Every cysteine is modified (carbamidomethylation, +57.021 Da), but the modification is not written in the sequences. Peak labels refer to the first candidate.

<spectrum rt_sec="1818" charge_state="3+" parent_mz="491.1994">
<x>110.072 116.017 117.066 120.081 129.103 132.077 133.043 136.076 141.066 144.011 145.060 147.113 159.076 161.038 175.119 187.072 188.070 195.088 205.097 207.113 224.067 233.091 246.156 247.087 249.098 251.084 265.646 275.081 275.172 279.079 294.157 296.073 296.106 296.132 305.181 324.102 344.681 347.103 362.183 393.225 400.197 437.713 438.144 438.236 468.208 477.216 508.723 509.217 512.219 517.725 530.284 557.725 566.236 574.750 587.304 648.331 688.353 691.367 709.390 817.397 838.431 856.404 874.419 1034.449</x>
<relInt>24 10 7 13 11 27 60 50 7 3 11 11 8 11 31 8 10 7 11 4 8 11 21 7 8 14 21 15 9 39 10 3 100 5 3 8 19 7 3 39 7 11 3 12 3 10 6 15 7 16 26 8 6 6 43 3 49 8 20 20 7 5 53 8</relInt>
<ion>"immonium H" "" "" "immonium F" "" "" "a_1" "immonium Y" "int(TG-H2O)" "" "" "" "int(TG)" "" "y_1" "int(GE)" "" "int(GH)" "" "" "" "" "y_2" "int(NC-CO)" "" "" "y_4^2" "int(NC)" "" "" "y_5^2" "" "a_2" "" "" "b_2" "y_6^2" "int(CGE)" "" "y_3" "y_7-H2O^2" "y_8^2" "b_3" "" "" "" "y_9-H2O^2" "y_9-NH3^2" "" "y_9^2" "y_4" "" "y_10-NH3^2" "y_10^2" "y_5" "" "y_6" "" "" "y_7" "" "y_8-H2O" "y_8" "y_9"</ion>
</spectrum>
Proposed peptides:
1. CYNCGETGHFAR	confident, 99%
Error: -0.3 ppm
Share of listed intensity explained: 71%
Bonds covered: 10 of 11
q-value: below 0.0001
Organism: Solanum lycopersicum
Order taken from the database: C1-Y2

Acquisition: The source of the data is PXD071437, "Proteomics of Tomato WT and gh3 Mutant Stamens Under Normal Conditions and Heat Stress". The sample was taken from Solanum lycopersicum. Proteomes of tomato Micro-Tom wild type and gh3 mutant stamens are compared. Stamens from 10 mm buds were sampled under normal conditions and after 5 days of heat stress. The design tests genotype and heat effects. Sample conditions: strain: Micro-Tom; material: stamens from 10 mm floral buds. Proteolysis was carried out with trypsin. Instrument | Q Exactive.